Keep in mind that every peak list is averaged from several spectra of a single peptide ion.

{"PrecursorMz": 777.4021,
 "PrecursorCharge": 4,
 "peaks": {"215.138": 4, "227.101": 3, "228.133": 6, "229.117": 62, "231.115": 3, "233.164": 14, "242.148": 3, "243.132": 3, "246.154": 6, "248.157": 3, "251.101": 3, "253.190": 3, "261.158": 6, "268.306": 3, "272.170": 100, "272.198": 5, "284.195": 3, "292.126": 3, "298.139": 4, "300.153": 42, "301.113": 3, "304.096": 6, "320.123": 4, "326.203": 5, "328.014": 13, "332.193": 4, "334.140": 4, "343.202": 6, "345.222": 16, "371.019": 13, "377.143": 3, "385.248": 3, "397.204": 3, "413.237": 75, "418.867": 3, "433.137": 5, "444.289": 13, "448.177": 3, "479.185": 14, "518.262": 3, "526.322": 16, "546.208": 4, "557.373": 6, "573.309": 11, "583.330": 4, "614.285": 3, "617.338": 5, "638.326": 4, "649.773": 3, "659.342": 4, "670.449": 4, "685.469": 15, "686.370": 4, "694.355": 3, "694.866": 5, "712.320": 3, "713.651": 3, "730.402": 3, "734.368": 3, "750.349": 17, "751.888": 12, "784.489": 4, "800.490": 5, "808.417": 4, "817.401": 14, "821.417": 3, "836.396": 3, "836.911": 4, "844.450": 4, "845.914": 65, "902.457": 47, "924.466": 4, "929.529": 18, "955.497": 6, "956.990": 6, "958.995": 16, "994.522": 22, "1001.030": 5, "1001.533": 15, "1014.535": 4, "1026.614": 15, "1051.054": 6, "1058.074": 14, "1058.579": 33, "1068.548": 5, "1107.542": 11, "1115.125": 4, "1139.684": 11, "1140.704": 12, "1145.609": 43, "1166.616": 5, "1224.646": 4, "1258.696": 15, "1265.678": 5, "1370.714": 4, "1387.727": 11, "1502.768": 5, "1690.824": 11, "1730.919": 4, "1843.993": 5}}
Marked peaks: 246.154 (y2), 284.195 (internal ILG), 292.126 (b2), 345.222 (y3), 413.237 (internal DIIA), 444.289 (y4), 557.373 (y5), 573.309 (y10++), 685.469 (y6), 751.888 (y13++), 800.490 (y7), 929.529 (y8), 1058.579 (y9), 1145.609 (y10), 1258.696 (y11), 1370.714 (y12-NH3), 1387.727 (y12), 1502.768 (y13)
Peptide candidates:
1) YQELK(+100.02)DIIAILGM(+15.99)DELSEEDKLVVAR (0.99)
Formula: C136H224N32O48S
Calculated mass: 3105.5791 Da
Organism: Escherichia coli
Residues whose order the peaks leave open: Y1-Q2, E3-M13, A25-R26

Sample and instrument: The sample is from Escherichia coli. Peptide fragmentation: HCD.